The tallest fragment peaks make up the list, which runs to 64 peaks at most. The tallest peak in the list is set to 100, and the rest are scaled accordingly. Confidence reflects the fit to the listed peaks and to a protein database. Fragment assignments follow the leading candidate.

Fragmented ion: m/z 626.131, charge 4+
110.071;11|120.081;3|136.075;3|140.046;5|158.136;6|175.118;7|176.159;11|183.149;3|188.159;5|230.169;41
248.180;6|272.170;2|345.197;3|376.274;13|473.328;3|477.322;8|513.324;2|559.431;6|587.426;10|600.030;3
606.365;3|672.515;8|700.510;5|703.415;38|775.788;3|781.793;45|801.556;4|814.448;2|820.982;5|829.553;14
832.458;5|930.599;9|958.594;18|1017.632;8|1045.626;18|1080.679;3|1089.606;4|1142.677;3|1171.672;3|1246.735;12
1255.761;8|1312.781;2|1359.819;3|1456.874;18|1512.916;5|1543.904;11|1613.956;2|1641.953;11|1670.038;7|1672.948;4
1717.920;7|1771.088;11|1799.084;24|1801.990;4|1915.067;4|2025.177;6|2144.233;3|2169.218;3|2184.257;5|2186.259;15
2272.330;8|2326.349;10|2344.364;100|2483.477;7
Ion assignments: 376.274 [y_1]; 477.322 [y_2]; 606.365 [y_3]; 703.415 [y_4]; 832.458 [y_5]; 1246.735 [y_7]; 1359.819 [y_8]; 1456.874 [y_9]; 1543.904 [y_10]; 1672.948 [y_11]; 1801.990 [y_12]; 1915.067 [y_13]; 587.426 [b_1]; 700.510 [b_2]; 829.553 [b_3]; 958.594 [b_4]; 1045.626 [b_5]; 1142.677 [b_6]; 1255.761 [b_7]; 1312.781 [b_8]; 1670.038 [b_9]; 1799.084 [b_10]; 2025.177 [b_12]; 814.448 [y_5-H2O]; 559.431 [a_1]; 672.515 [a_2]; 801.556 [a_3]; 930.599 [a_4]; 1017.632 [a_5]; 1771.088 [a_10]; 230.169 [intact tag]
Ranked matches:
- [+229.1629]-K[+229.1629]IEESPIGK[+229.1629]EPETK[+229.1629] (confident)
PTMs: a TMT 6/10/11-plex tag on the N-terminus, a TMT 6/10/11-plex tag on K1, a TMT 6/10/11-plex tag on K9 and a TMT 6/10/11-plex tag on K14
Intensity explained: 51%
Backbone bonds with an ion: 13 of 13
Neutral mass: 2500.495 Da

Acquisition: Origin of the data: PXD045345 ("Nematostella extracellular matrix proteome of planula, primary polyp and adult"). Derived from Nematostella vectensis. Sample details: material: decellularized mesoglea (extracellular matrix). Proteolysis: trypsin. Data were collected on Q Exactive.